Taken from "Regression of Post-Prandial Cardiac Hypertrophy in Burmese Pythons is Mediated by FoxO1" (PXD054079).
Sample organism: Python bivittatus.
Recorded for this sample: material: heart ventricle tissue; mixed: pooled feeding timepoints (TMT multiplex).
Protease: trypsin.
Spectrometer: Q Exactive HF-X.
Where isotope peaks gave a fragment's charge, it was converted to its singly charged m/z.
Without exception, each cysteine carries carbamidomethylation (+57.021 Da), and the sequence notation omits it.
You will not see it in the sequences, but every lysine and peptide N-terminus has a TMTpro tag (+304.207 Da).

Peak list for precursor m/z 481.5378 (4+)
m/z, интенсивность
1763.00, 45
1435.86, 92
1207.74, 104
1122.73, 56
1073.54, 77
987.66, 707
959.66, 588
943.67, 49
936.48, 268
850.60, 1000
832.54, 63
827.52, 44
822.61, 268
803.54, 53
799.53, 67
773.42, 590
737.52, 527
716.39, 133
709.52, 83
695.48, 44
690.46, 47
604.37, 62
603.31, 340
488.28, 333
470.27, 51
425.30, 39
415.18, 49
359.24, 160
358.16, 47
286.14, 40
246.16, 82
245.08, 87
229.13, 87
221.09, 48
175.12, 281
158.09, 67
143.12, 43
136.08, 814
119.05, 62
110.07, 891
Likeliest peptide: KLHYGLDEIAR
Posterior probability: 99%
Lower-ranked matches: none in contention
Mods: only the fixed ones
Monoisotopic mass: 1922.1235 Da
Mass error: -0.7 ppm
Matched intensity: 93%
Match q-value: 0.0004
Observed mass: 1922.122 Da
Order not fixed by the main ion series: none
Annotated peaks: y1+ (175.12); y2+ (246.16); y3+ (359.24); y4+ (488.28); y5+ (603.31); y6+ (716.39); y7+ (773.42); y8+ (936.48); y9+ (1073.54); b1+ (737.52); b2+ (850.60); b3+ (987.66); b5+ (1207.74); b5++ (604.37); b7+ (1435.86); y1-NH3+ (158.09); y2-NH3+ (229.13); y4-H2O+ (470.27); a1+ (709.52); a2+ (822.61); a3+ (959.66); internal-YG (221.09); internal-DE (245.08); internal-GLD (286.14); internal-LDE (358.16); internal-GLDE (415.18); immonium H (110.07); immonium Y (136.08)